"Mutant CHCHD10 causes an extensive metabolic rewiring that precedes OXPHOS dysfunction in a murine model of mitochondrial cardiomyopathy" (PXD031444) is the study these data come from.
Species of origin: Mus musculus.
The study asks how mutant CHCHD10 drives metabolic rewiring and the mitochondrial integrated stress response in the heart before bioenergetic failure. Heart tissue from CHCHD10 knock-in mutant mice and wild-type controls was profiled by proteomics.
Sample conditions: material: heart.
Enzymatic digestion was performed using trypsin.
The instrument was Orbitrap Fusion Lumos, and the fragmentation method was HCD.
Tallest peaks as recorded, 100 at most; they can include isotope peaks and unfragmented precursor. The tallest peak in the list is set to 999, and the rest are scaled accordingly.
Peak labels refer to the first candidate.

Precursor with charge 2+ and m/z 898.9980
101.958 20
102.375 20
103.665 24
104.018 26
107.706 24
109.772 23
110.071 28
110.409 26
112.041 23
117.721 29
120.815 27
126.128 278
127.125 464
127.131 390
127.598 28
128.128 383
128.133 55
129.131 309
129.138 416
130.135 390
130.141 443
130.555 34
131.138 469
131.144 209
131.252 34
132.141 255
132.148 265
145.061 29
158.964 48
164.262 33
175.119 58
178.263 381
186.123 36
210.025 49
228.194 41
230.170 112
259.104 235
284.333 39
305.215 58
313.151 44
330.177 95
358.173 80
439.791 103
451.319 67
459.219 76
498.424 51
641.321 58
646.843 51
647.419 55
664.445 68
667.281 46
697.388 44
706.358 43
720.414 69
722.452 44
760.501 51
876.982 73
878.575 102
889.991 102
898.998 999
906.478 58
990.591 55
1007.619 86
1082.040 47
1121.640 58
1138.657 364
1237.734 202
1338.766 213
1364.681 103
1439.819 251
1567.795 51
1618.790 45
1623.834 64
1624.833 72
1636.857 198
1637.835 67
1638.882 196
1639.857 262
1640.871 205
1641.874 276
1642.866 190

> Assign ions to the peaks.
* 451.319 = y1 +K[TMTpro]
* 664.445 = y3 +GR
* 878.575 = y5 +TI
* 1007.619 = y6 +E
* 1138.657 = y7 +M
* 1237.734 = y8 +V
* 1338.766 = y9 +T
* 1439.819 = y10 +T
* 720.414 = y10(2+)
* 145.061 = b2 +SG
* 259.104 = b3 +N
* 358.173 = b4 +V
* 459.219 = b5 +T
* 647.419 = y3-17
* 760.501 = y4-17
* 990.591 = y6-17
* 1121.640 = y7-17
* 641.321 = b7-18
* 330.177 = a4
* 889.991 = prec-18(2+)
* 898.998 = prec(2+)
* 305.215 = whole tag
* 126.128 = reporter
* 127.125 = reporter
* 127.131 = reporter
* 128.128 = reporter
* 128.133 = reporter
* 129.131 = reporter
* 129.138 = reporter
* 130.135 = reporter
* 130.141 = reporter
* 131.138 = reporter
* 131.144 = reporter
* 132.141 = reporter
* 132.148 = reporter

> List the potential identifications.
SGNVTTVMETIGRK[TMTpro]
Posterior probability: 0.99

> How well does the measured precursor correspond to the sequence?
The computed m/z is 898.9966; the error is therefore +1.5 ppm.